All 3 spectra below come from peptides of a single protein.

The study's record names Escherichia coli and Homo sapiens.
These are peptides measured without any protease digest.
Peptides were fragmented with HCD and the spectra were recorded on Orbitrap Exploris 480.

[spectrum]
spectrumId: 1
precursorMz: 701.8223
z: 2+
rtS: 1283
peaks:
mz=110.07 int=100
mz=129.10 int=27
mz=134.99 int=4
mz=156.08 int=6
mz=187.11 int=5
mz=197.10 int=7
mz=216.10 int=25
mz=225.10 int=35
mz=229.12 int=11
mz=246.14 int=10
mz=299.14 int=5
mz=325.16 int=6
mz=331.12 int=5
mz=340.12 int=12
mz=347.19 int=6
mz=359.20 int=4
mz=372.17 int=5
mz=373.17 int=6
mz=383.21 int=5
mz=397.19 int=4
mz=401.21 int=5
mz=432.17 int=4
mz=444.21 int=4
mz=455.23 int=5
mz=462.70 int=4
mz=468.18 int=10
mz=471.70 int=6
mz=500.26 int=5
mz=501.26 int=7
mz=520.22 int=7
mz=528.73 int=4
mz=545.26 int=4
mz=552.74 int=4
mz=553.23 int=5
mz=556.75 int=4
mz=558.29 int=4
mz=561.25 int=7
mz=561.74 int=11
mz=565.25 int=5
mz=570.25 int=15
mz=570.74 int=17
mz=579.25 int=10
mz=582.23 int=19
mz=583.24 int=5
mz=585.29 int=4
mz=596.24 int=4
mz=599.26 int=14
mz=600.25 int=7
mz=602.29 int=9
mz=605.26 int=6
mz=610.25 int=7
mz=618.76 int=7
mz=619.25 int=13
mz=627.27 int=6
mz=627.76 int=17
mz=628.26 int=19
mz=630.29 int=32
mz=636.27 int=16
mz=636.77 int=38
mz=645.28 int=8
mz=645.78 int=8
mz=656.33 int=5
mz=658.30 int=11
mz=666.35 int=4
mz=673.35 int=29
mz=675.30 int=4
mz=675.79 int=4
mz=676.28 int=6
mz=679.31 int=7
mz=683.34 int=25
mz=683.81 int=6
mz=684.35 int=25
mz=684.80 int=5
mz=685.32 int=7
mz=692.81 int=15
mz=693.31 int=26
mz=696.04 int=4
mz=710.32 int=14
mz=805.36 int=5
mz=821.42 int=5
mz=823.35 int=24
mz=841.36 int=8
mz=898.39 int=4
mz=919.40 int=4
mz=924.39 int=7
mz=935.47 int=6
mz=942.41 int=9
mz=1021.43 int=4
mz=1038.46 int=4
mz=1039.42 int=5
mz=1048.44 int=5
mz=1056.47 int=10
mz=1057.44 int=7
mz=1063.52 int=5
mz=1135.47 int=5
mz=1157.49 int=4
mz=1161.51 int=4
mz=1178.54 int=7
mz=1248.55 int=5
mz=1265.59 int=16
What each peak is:
| m/z | ion |
|---|---|
| 246.14 | y2 |
| 347.19 | y3 |
| 821.42 | y7 |
| 935.47 | y8 |
| 1063.52 | y9 |
| 1178.54 | y10 |
| 1265.59 | y11 |
| 225.10 | b2 |
| 340.12 | b3 |
| 468.18 | b4 |
| 582.23 | b5 |
| 710.32 | b6 |
| 841.36 | b7 |
| 942.41 | b8 |
| 471.70 | b8++ |
| 1056.47 | b9 |
| 528.73 | b9++ |
| 1157.49 | b10 |
| 579.25 | b10++ |
| 636.27 | b11++ |
| 229.12 | y2-NH3 |
| 444.21 | y4-NH3 |
| 545.26 | y5-NH3 |
| 1161.51 | y10-NH3 |
| 1248.55 | y11-NH3 |
| 823.35 | b7-H2O |
| 924.39 | b8-H2O |
| 462.70 | b8-H2O++ |
| 1038.46 | b9-H2O |
| 1039.42 | b9-NH3 |
| 520.22 | b9-NH3++ |
| 570.25 | b10-H2O++ |
| 570.74 | b10-NH3++ |
| 627.27 | b11-H2O++ |
| 627.76 | b11-NH3++ |
| 197.10 | a2 |
| 692.81 | prec-H2O++ |
| 693.31 | prec-NH3++ |
| 216.10 | int TN |
| 331.12 | int SDQ |
| 110.07 | imm. H |
| 628.26 | b11-NH3++ M+1 |
Possible sequences:
- HSDQNKMTNTNL (99%)

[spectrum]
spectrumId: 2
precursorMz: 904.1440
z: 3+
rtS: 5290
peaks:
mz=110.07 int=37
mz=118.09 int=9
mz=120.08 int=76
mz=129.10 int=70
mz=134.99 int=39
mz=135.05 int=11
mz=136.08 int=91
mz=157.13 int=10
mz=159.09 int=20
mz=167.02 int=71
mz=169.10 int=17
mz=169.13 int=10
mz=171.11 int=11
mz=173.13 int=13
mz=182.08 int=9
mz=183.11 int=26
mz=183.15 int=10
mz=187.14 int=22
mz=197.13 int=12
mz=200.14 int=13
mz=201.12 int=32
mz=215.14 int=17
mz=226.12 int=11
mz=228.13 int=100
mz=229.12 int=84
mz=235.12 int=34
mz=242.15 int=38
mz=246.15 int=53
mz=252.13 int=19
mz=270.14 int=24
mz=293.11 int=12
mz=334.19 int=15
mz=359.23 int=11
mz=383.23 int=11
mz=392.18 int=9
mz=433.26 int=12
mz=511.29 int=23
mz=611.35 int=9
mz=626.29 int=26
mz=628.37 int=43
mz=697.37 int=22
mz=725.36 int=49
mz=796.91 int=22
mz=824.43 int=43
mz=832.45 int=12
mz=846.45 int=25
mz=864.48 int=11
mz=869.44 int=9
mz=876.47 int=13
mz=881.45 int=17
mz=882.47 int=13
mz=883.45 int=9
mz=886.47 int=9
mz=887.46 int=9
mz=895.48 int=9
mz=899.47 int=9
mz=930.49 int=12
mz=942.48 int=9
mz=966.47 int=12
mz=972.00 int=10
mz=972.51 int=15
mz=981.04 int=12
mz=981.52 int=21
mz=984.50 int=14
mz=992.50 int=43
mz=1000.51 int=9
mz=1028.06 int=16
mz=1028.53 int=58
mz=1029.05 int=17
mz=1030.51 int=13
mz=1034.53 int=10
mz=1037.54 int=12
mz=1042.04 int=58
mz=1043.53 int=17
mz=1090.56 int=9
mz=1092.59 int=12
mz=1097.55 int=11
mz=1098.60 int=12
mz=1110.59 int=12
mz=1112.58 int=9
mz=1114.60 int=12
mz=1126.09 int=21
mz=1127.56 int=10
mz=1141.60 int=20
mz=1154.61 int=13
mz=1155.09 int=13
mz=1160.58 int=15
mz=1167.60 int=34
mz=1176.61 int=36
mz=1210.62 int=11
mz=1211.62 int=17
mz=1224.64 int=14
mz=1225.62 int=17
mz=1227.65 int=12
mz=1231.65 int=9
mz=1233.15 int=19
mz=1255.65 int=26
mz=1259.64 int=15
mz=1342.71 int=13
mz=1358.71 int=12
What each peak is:
| m/z | ion |
|---|---|
| 118.09 | y1 |
| 246.15 | y2 |
| 359.23 | y3 |
| 628.37 | y6 |
| 1227.65 | y11 |
| 1342.71 | y12 |
| 229.12 | b2 |
| 392.18 | b3 |
| 626.29 | b5 |
| 725.36 | b6 |
| 824.43 | b7 |
| 881.45 | b8 |
| 1028.53 | b9 |
| 1141.60 | b10 |
| 1255.65 | b11 |
| 992.50 | b17++ |
| 1042.04 | b18++ |
| 1090.56 | b19++ |
| 1126.09 | b20++ |
| 1176.61 | b21++ |
| 1233.15 | b22++ |
| 228.13 | y2-H2O |
| 611.35 | y6-NH3 |
| 433.26 | y8-H2O++ |
| 1210.62 | y11-NH3 |
| 1167.60 | b21-H2O++ |
| 1224.64 | b22-NH3++ |
| 201.12 | a2 |
| 697.37 | a6 |
| 169.10 | int PA |
| 169.13 | int VP-CO |
| 187.14 | int TL-CO |
| 197.13 | int VP |
| 215.14 | int TL |
| 235.12 | int PH |
| 242.15 | int LQ |
| 252.13 | int PAT-H2O |
| 270.14 | int PAT |
| 334.19 | int PHV |
| 383.23 | int PATL |
| 511.29 | int PATLQ |
| 110.07 | imm. H |
| 120.08 | imm. F |
| 136.08 | imm. Y |
Possible sequences:
- DLYPHVVGFLNIDESQRVPATLQV (99%)

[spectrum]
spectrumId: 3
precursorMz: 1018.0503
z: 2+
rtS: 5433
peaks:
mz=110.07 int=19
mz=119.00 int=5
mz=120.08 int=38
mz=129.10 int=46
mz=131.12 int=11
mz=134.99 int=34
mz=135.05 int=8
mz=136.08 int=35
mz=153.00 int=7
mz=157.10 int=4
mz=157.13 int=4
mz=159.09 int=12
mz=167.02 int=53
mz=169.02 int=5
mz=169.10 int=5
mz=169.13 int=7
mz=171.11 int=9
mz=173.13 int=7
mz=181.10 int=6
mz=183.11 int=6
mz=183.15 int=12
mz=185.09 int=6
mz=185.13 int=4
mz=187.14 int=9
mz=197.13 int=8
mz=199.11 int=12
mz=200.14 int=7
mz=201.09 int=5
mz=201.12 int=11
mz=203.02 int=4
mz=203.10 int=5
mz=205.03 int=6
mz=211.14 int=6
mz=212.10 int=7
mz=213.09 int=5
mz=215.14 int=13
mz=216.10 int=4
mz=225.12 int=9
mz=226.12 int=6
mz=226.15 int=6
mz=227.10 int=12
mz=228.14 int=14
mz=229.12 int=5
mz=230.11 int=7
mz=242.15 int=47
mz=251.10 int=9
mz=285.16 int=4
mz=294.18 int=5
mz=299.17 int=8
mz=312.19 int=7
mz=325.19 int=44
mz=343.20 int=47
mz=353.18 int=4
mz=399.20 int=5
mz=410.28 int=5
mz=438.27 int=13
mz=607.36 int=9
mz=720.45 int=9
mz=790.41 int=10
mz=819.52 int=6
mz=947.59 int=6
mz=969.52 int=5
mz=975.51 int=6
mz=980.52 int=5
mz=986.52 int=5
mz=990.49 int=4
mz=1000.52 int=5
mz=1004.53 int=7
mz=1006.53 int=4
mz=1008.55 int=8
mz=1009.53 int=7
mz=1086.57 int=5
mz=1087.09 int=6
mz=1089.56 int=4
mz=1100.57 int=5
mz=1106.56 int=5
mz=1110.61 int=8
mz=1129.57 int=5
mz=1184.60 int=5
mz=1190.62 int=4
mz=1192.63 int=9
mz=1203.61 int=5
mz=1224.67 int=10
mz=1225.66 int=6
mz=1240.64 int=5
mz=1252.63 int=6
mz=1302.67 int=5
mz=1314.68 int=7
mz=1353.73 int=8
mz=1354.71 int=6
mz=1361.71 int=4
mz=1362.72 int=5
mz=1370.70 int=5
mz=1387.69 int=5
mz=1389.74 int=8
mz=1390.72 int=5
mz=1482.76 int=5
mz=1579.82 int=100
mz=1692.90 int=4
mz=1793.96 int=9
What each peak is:
| m/z | ion |
|---|---|
| 607.36 | y5 |
| 720.45 | y6 |
| 819.52 | y7 |
| 1110.61 | y9 |
| 1224.67 | y10 |
| 1353.73 | y11 |
| 1482.76 | y12 |
| 1579.82 | y13 |
| 790.41 | y13++ |
| 1692.90 | y14 |
| 1793.96 | y15 |
| 242.15 | b2 |
| 343.20 | b3 |
| 225.12 | b2-NH3 |
| 325.19 | b3-H2O |
| 438.27 | b4-H2O |
| 1009.53 | prec-NH3++ |
| 294.18 | int TLP-H2O |
| 312.19 | int TLP |
| 120.08 | imm. F |
| 136.08 | imm. Y |
Possible sequences:
- LQTLPEENYQVLRFLTA (99%)

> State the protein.
Rho GTPase-activating protein 1 (ARHGAP1, Q07960, Homo sapiens).

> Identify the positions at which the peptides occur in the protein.
DLYPHVVGFLNIDESQRVPATLQV (333-356), LQTLPEENYQVLRFLTA (357-373), HSDQNKMTNTNL (381-392).

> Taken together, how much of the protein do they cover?
Sequence coverage is 12% (53 of 439 residues).